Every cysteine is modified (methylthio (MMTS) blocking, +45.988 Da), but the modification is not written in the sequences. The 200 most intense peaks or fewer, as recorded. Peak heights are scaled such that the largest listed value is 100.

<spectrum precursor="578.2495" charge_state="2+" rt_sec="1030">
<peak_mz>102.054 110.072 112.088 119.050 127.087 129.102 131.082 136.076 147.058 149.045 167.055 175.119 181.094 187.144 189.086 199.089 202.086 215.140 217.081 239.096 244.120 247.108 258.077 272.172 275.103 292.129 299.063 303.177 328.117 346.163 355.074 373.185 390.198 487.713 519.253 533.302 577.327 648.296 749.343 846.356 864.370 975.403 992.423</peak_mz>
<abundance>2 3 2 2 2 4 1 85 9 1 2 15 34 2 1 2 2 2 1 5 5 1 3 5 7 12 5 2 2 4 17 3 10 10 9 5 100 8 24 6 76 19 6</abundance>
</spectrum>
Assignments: 102.054 (imm(E)), 112.088 (imm(R-NH3)), 136.076 (imm(Y)), 175.119 (y1), 189.086 (int(DT-CO)), 217.081 (int(DT)), 275.103 (b2-NH3), 292.129 (b2), 303.177 (y2), 373.185 (y3-NH3), 487.713 (y8-H2O^2), 519.253 (y4), 648.296 (y5), 749.343 (y6), 846.356 (y7-H2O), 864.370 (y7), 975.403 (y8-NH3), 992.423 (y8)
Putative IDs:
- YQDTEESQR	near certain, 99%
PTMs: none; Formula: C46H70N14O21; Theoretical neutral mass: 1154.4840 Da; Mass error: +0.4 ppm; Matched intensity: 56%; Cleavages seen: 7 of 8; From protein: Nucleolar protein 6 (NOL6, A0A8V0Y6V2); Observed mass: 1154.484 Da

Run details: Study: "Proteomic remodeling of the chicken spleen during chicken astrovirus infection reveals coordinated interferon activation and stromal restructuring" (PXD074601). The specimen is from Gallus gallus. Experimental condition: strain: specific-pathogen-free White Leghorn; material: spleen; time: 4 days post-infection. Digestion of the proteins employed trypsin. Instrument for these spectra: Q Exactive.